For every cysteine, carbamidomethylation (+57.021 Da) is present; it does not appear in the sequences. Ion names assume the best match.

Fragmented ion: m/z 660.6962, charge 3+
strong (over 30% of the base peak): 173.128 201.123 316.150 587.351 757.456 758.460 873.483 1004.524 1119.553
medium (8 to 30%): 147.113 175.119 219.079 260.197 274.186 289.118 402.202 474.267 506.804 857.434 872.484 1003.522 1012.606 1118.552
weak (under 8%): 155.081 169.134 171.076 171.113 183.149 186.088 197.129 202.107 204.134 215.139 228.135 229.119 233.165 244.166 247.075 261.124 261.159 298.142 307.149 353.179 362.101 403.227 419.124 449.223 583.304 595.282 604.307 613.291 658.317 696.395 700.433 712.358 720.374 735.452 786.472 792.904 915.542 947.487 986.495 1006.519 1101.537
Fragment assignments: [(147.113, "y1 +K"), (204.134, "y2 +G"), (915.542, "y9"), (1012.606, "y10 +P"), (506.804, "y10 2+"), (613.291, "b7"), (712.358, "b8 +V"), (595.282, "b7-H2O")]
Best hit: PAASQSAVQGAPGSVLEILGK (0.50); none of these (0.50)
Measured neutral mass: 1979.067 Da

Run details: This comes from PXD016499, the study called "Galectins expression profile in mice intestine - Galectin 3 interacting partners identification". Taxon: Mus musculus. The study asks whether glycolipid- and galectin-driven (GL-Lect) endocytosis operates in mouse intestinal enterocytes. Galectins in jejunum enterocyte lysates were enriched with lactose beads and identified by MS. His-tagged galectin-3 bound to jejunum (versus PBS alone) was pulled down with Ni-NTA to identify its binding partners. Experimental condition: strain: C57BL/6; material: jejunum enterocytes. Enzyme: trypsin. Fragmented by HCD.